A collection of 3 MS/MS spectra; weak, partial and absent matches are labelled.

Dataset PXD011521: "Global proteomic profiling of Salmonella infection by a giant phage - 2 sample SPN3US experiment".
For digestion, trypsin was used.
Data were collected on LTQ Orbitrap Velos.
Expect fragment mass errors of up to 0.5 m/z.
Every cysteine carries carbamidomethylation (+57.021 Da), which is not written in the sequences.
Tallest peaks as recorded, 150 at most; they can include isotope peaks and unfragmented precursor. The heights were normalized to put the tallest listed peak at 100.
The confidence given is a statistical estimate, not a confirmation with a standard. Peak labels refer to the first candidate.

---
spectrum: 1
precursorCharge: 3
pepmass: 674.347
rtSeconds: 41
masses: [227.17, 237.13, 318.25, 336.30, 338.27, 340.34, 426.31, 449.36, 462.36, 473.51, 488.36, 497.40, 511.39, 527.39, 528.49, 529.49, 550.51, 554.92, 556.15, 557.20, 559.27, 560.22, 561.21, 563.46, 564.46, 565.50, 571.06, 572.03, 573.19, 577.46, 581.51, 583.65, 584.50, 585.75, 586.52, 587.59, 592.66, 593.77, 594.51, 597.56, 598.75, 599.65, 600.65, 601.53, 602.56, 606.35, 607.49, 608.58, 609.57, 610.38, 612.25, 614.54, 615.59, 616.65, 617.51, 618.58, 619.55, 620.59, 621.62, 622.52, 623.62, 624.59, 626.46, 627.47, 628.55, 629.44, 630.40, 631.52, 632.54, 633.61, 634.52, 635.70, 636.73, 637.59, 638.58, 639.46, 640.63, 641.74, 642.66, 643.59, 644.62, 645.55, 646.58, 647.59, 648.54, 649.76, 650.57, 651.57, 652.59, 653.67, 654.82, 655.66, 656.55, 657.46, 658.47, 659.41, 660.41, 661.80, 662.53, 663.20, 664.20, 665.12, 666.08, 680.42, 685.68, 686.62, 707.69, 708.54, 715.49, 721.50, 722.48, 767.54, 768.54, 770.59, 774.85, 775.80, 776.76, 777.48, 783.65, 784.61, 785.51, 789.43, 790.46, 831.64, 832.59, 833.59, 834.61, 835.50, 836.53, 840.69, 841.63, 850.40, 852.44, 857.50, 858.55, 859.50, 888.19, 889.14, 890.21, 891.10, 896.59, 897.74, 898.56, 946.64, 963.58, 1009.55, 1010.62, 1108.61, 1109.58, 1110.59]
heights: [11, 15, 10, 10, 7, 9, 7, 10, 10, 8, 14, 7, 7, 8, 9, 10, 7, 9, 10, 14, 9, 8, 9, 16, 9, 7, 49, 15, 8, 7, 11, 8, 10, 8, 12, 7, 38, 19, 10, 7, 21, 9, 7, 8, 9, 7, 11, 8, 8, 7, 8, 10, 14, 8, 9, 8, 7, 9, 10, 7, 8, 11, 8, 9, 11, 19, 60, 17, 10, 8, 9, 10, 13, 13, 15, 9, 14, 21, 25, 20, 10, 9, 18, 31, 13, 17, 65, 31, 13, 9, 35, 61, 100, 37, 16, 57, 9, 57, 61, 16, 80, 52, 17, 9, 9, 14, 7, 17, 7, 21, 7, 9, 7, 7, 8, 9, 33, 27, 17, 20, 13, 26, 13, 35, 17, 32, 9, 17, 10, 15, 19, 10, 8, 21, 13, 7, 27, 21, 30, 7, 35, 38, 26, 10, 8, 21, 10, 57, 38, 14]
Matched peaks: none
Possible sequences: unknown
Observed mass: 2020.019 Da

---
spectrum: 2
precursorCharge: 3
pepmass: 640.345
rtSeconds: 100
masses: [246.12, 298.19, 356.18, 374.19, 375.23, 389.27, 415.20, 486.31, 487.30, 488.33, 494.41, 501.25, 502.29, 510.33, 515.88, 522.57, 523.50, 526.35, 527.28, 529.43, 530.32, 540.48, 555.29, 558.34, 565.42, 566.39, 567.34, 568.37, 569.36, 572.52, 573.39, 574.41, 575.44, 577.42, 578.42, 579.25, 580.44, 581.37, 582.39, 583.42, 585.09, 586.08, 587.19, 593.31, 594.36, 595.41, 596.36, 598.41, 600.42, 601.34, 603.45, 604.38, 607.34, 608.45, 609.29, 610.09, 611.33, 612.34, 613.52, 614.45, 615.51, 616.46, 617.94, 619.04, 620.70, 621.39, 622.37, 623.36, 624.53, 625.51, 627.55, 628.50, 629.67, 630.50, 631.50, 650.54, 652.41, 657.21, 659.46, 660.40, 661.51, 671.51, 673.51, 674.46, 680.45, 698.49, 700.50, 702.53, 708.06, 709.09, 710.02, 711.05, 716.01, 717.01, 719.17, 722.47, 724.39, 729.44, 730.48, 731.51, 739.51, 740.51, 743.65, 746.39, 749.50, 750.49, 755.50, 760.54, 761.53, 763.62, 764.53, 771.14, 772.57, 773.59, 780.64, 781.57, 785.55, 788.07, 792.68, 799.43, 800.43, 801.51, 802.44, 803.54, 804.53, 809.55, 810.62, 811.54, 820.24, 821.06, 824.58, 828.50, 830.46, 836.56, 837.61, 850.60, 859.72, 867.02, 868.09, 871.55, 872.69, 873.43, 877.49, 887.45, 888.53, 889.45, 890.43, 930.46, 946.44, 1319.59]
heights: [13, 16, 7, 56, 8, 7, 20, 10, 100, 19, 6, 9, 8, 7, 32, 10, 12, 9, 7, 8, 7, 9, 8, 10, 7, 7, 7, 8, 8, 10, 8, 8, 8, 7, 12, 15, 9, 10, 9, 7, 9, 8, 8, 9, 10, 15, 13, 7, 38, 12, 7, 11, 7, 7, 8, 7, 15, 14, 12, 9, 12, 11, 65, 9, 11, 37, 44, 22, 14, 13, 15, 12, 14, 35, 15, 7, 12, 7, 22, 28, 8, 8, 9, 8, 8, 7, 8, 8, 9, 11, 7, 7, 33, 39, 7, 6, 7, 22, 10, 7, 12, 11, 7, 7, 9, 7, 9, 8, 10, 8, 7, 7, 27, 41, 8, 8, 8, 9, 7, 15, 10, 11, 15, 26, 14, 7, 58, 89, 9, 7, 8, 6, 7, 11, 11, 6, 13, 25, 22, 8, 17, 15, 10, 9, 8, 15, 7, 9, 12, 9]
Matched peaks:
mz,ion
246.12,y2+ +AR
374.19,y3+ +Q
487.30,y4+ +L
600.42,y5+ +L
729.44,y6+ +E
515.88,y9++ +GPF
572.52,y10++ +I
673.51,y12++ +SD
811.54,y14++ +P[Oxidation]Y
298.19,b3+ +ALL
574.41,b5+ +P[Oxidation]Y
889.45,b8+ +SDI
946.44,b9+ +G
522.57,b10++ +P
1319.59,b12+ +FE
660.40,b12++
717.01,b13++ +L
773.59,b14++ +L
837.61,b15++ +Q
375.23,y3+ M+1
488.33,y4+ M+1
601.34,y5+ M+1
730.48,y6+ M+1
890.43,b8+ M+1
Possible sequences:
1. ALLP[Oxidation]YSDIGPFELLQAR: likely
Observed mass: 1918.013 Da

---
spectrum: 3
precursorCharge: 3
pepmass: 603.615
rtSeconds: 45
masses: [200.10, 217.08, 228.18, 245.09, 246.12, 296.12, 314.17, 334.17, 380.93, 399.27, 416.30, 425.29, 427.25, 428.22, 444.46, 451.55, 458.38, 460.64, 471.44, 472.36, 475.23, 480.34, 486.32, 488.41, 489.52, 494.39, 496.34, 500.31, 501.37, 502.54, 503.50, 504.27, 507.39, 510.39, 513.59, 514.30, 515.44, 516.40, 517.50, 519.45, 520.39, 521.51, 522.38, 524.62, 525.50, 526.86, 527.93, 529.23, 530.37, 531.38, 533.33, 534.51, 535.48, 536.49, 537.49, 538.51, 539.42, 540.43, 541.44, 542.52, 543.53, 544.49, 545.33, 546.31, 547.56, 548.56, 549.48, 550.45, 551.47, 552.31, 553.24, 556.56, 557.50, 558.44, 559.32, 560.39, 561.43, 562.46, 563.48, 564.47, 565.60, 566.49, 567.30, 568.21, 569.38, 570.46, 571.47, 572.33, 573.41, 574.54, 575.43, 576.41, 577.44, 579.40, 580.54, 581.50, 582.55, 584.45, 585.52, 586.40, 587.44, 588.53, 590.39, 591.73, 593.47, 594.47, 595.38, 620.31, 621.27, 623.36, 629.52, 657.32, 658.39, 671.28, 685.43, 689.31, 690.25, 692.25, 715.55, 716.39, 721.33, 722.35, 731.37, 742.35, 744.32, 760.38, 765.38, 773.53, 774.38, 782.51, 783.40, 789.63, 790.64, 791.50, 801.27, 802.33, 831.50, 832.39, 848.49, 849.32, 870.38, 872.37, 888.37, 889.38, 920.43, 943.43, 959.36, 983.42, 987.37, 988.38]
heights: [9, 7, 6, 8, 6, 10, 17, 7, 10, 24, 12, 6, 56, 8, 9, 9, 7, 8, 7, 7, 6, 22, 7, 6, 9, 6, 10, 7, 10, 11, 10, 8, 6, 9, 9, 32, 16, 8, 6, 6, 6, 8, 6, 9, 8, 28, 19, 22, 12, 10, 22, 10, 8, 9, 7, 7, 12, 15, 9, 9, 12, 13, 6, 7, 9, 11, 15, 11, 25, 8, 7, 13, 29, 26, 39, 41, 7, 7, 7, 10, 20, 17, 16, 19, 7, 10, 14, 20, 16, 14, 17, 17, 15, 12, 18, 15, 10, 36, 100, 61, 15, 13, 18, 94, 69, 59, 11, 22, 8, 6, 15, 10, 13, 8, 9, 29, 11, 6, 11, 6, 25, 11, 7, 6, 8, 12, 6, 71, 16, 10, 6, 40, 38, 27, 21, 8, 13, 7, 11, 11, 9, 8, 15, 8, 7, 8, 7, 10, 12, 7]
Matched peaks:
mz,ion
533.33,y5+
620.31,y6+ +S
721.33,y7+ +T
849.32,y8+ +Q
425.29,y8++
920.43,y9+ +A
560.39,y11++ +AQ
782.51,y15++
245.09,b2+ +LM
475.23,b4+ +DD
689.31,b6+ +TI
760.38,b7+ +A
888.37,b8+ +Q
959.36,b9+ +A
480.34,b9++
544.49,b10++ +Q
671.28,b6-H2O+
742.35,b7-H2O+
217.08,a2+
534.51,y5+ M+1
621.27,y6+ M+1
690.25,b6+ M+1
722.35,y7+ M+1
889.38,b8+ M+1
Possible sequences:
1. LMDDTIAQAQTSGEAEK with an M+1 precursor: near certain
Elemental formula: C73H122N20O31S
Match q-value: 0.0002
Observed mass: 1807.823 Da (M+1 peak)